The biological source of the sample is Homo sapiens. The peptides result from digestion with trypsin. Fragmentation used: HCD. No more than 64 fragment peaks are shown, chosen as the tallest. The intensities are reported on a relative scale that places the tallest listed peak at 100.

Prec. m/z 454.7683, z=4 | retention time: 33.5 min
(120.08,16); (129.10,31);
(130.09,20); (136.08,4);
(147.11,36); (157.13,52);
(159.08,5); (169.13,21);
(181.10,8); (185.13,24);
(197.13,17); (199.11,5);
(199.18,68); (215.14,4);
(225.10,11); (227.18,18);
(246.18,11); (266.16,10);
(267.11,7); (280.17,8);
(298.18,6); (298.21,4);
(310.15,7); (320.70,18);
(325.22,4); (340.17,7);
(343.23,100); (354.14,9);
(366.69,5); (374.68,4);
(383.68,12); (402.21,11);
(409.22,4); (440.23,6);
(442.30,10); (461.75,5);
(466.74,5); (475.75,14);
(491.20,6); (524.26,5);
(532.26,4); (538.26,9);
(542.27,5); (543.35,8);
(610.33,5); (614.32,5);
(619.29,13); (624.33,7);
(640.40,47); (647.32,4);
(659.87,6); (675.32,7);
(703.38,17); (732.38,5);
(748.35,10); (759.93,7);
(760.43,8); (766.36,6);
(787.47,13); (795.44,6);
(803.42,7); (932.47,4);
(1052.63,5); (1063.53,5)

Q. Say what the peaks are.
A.
* 147.11 = y1 +K
* 246.18 = y2 +V
* 343.23 = y3 +P
* 442.30 = y4 +V
* 543.35 = y5 +T
* 640.40 = y6 +P
* 320.70 = y6++
* 787.47 = y7 +F
* 1052.63 = y9 +HK
* 659.87 = y11++ +HE
* 703.38 = y12++ +S
* 759.93 = y13++ +L
* 795.44 = y14++ +A
* 227.18 = b2 +LL
* 298.21 = b3 +A
* 129.10 = y1-H2O
* 130.09 = y1-NH3
* 325.22 = y3-H2O
* 199.18 = a2
* 157.13 = int LA-CO
* 169.13 = int VP-CO
* 181.10 = int PT-H2O
* 185.13 = int LA
* 197.13 = int VP
* 199.11 = int PT
* 225.10 = int SH
* 266.16 = int HK
* 267.11 = int HE
* 280.17 = int PTV-H2O
* 298.18 = int PTV
* 354.14 = int SHE
* 409.22 = int ALSH
* 491.20 = int SHEH
* 532.26 = int HEHK
* 542.27 = int EHKF
* 120.08 = Imm-F
* 760.43 = y13++ 13C

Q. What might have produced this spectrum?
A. LLALSHEHKFPTVPVK
Chance of being right: 0.99

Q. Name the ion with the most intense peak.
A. The identity of the m/z 343.23 peak is y3: the last 3 residues (PVK), charge 1+.